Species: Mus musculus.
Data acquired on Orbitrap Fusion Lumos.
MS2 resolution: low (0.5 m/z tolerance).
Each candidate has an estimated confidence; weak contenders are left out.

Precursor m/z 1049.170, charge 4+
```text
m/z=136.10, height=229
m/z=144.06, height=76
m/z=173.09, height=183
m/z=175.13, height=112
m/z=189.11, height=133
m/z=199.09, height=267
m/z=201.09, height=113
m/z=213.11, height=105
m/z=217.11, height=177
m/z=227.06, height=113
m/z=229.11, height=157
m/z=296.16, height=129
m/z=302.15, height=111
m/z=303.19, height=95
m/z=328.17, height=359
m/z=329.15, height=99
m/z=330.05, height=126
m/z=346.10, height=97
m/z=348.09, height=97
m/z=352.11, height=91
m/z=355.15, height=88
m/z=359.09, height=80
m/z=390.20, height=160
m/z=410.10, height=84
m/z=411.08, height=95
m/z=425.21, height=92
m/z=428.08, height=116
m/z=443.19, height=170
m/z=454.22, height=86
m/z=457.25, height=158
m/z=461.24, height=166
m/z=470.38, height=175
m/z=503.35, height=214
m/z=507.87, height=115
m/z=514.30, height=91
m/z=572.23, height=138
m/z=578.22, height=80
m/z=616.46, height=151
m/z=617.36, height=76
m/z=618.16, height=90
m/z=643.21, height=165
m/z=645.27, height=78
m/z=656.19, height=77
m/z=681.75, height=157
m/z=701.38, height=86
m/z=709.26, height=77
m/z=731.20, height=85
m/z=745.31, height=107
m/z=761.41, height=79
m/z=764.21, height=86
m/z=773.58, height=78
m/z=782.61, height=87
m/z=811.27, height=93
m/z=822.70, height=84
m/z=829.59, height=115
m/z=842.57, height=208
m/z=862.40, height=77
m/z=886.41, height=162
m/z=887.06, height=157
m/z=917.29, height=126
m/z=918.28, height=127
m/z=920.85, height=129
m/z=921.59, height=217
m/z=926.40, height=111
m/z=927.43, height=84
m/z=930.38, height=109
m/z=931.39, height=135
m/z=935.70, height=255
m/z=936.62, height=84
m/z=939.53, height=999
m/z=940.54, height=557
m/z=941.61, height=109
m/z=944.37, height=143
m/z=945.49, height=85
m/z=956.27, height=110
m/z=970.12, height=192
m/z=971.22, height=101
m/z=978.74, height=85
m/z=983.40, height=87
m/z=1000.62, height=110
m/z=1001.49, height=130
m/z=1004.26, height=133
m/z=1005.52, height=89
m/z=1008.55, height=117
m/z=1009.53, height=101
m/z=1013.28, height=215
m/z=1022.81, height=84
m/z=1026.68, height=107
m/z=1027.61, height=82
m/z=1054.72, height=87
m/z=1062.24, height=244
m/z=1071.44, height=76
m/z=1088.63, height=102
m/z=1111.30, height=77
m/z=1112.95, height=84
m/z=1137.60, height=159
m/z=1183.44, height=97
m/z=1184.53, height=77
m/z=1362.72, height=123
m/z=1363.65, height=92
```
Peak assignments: 175.13 -> y1, 189.11 -> a2, 199.09 -> b2-H2O, 217.11 -> b2, 303.19 -> y3, 328.17 -> b3-H2O, 346.10 -> b3, 390.20 -> y4, 443.19 -> b4-H2O, 461.24 -> b4, 503.35 -> y5, 616.46 -> y6, 617.36 -> y6 isotope, 656.19 -> b6-NH3, 745.31 -> y7, 842.57 -> y8, 917.29 -> b8, 921.59 -> y9-H2O, 939.53 -> y9, 940.54 -> y9 isotope, 1008.55 -> y10-H3PO4, 1137.60 -> y11-H3PO4, 1362.72 -> y13-H3PO4, 1363.65 -> y12
Best hit: DTEDPDDEGEGEDGLSIT[Phospho]PSS[Phospho]PEGGSPKES[Phospho]PPEILSGAR, probability 0.25; alternatively DTEDPDDEGEGEDGLSITPS[Phospho]S[Phospho]PEGGSPKES[Phospho]PPEILSGAR, probability 0.15; alternatively DTEDPDDEGEGEDGLSIT[Phospho]PSSPEGGS[Phospho]PKES[Phospho]PPEILSGAR, probability 0.10; alternatively DTEDPDDEGEGEDGLSITPS[Phospho]SPEGGS[Phospho]PKES[Phospho]PPEILSGAR, probability 0.10
The peaks do not settle the modification site.
Observed mass: 4192.651 Da